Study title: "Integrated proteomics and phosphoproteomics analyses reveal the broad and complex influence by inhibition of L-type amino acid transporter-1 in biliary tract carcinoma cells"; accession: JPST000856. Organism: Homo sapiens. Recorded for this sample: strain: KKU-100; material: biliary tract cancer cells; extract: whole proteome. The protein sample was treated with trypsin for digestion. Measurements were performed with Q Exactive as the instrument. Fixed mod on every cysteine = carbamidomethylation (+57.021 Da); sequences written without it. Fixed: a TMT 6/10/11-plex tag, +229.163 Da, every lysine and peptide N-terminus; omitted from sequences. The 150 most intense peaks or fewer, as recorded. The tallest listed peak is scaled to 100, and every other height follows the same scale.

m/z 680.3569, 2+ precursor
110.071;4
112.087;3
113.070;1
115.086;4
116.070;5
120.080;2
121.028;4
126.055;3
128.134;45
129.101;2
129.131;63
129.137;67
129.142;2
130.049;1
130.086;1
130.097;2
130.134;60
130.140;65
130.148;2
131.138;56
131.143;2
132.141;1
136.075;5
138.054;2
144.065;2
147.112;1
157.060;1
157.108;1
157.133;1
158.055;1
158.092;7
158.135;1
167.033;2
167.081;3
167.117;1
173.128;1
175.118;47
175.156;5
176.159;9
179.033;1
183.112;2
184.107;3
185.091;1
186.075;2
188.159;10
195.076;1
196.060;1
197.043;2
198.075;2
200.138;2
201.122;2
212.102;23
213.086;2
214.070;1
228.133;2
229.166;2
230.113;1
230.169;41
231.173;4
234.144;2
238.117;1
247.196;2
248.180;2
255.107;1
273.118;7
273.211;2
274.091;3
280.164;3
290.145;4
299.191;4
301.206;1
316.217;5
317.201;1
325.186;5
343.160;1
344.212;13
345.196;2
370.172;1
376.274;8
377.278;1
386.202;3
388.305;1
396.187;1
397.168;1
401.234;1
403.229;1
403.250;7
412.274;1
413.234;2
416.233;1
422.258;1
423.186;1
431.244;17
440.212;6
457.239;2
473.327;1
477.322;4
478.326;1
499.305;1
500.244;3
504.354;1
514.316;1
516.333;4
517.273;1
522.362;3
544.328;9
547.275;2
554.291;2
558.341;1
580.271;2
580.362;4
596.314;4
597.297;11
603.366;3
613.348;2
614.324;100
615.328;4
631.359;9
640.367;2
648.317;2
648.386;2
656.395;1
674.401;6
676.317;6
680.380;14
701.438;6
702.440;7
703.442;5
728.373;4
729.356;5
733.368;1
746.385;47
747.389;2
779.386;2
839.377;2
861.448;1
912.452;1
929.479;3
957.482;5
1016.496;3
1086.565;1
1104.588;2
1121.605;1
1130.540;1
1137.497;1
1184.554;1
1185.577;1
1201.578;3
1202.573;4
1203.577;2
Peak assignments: imm(R-NH3) = 112.087, tag reporter = 128.134, tag reporter = 129.131, tag reporter = 129.137, tag reporter = 129.142, tag reporter = 130.134, tag reporter = 130.140, tag reporter = 130.148, tag reporter = 131.138, tag reporter = 131.143, tag reporter iso1 = 132.141, y1-H2O = 157.108, y1-NH3 = 158.092, SL-CO internal = 173.128, y1 = 175.118, SL-H2O internal = 183.112, PN-CO internal = 184.107, DP-CO internal = 185.091, NI-CO internal = 200.138, SL internal = 201.122, PN internal = 212.102, DP internal = 213.086, NI internal = 228.133, tag ion = 230.169, tag ion iso1 = 231.173, y2-NH3 = 273.118, y2 = 290.145, a1 = 316.217, PNI internal = 325.186, NID internal = 343.160, b1 = 344.212, y3-NH3 = 386.202, y3 = 403.229, a2 = 403.250, b2-H2O = 413.234, b2 = 431.244, DPNI internal = 440.212, y4-NH3 = 500.244, a3 = 516.333, y4 = 517.273, b3 = 544.328, y5-H2O = 596.314, y5-NH3 = 597.297, a4 = 603.366, b4-H2O = 613.348, y5 = 614.324, y5 iso1 = 615.328, b4 = 631.359, b5-H2O = 728.373, y6 = 729.356, b5 = 746.385, b5 iso1 = 747.389, b7 = 957.482, y9 = 1016.496
Assignment: NSLSDPNIDR
Estimated confidence: high
Close rivals: none in contention
Modifications: only the fixed ones; Chemical formula: C53[13C]4H95N16[15N]O21; Calculated monoisotopic mass: 1358.6993 Da; Precursor mass error: -0.0 ppm; Species: Homo sapiens